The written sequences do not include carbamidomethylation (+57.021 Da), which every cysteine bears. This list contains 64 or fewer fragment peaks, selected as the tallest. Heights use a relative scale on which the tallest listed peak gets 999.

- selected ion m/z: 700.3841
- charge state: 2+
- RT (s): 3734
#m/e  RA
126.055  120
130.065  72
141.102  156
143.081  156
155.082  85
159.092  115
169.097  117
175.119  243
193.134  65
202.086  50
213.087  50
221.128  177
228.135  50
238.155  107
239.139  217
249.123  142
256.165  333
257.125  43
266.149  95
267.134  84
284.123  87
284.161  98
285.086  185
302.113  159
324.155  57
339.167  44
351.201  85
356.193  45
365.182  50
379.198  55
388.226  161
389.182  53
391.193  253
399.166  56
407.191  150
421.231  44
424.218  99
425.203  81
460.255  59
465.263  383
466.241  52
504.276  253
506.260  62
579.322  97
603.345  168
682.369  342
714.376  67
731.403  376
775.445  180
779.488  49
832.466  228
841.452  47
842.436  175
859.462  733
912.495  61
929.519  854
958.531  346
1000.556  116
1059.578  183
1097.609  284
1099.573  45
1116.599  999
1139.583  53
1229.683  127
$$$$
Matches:
#1 [+42.0106]-QLGTVQQVISER [99%]
Modified residues: acetylation on the N-terminus
Elemental formula: C59H102N18O21
Theoretical neutral mass: 1398.7467 Da
From protein: Collagen alpha-3(VI) chain (COL6A3, P12111)
Stretches of unproven order: S10-E11
Peak annotations:
143.081	a1
175.119	y1
228.135	int. VQ
256.165	a2
257.125	int. QQ
266.149	b2-18
267.134	b2-17
284.161	b2
324.155	b3-17
356.193	int. VQQ
391.193	y3
421.231	y7-18(2+)
424.218	b4-18
425.203	b4-17
504.276	y4
603.345	y5
714.376	y6-17
731.403	y6
841.452	y7-18
842.436	y7-17
859.462	y7
958.531	y8
1059.578	y9
1099.573	y10-17
1116.599	y10
1229.683	y11

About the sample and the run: The sample was prepared from Homo sapiens. Recorded for this sample: clinical group: histologically normal; time: adult; material: testis; extract: SDS-PAGE gel protein fractionation; method: gel fractionation, LTQ Orbitrap Elite; fraction: 04. For digestion, trypsin was used. Fragmentation: HCD.